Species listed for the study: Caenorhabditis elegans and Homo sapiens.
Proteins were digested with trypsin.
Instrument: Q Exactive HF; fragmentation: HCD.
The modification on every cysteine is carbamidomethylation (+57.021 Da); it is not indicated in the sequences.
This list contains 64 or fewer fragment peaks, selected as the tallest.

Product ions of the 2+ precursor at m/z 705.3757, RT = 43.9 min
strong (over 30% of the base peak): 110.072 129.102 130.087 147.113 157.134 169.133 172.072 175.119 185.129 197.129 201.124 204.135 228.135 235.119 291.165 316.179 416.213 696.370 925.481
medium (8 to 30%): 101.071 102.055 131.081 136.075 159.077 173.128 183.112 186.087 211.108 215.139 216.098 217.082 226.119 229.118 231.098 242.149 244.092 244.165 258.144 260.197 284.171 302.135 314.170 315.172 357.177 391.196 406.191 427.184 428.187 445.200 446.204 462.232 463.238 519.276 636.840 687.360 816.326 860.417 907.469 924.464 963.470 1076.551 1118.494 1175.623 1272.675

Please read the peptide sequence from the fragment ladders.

The precursor at m/z 705.3757 with charge 2+ has a neutral mass of 1408.737 Da.

The y-ion series, read from the C-terminus, with a start of 19.018 (water plus a proton):
y1 147.113: +128.095 = K
y2 204.135: +57.022 = G
y3 291.165: +87.030 = S
y4 406.191: +115.026 = D
y5 519.276: +113.085 = L/I
y ion 963.470: +444.194 = a stretch of undetermined residues
y ion 1076.551: +113.081 = L/I
y ion 1175.623: +99.072 = V
y ion 1272.675: +97.052 = P
From the end of the y ladder to the whole peptide (MH+): 137.07 = H

So far the sequence reads HPVL[444.194 Da]LDSGK, with masses in place of the unread parts. Any L could be I.

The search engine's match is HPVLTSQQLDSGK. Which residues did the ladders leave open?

444.194 = TSQQ (calculated 444.197)
Total: 1408.731 Da calculated, 1408.737 Da from the precursor.

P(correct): 99%
Marked peaks:
mz,ion
101.071,imm. Q
110.072,imm. H
129.102,y1-H2O
130.087,y1-NH3
147.113,y1
204.135,y2
235.119,b2
291.165,y3
316.179,b3-H2O
357.177,int QLD
406.191,y4
445.200,int TSQQ
519.276,y5
636.840,y12^2+
696.370,precursor-H2O^2+
963.470,y9
1076.551,y10
1175.623,y11
1272.675,y12